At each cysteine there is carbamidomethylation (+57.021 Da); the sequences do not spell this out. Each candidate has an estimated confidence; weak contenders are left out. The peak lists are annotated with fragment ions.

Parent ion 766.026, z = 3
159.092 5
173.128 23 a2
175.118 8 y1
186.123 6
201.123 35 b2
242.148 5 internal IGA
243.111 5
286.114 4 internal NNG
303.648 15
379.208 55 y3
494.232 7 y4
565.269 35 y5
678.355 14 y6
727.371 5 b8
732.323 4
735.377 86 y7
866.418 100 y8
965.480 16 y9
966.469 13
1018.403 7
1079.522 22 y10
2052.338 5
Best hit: SLIGANNGMCAQNVMGIADFGR
How sure: 0.99
Elemental formula: C94H154N30O31S3 | Theoretical neutral mass: 2295.0558 Da | Protein match: Inositol monophosphatase family protein (IGS65_002575, A0AAX1K3Q8) | Observed mass: 2295.056 Da | Order taken from the database: S1-L2, I3-G8, M9-Q12, F20-G21

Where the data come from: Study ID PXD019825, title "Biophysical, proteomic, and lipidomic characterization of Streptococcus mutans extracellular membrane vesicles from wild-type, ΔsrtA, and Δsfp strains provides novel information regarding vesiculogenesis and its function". Derived from Streptococcus mutans serotype C. The protein sample was treated with trypsin for digestion. The instrument used was Q Exactive HF.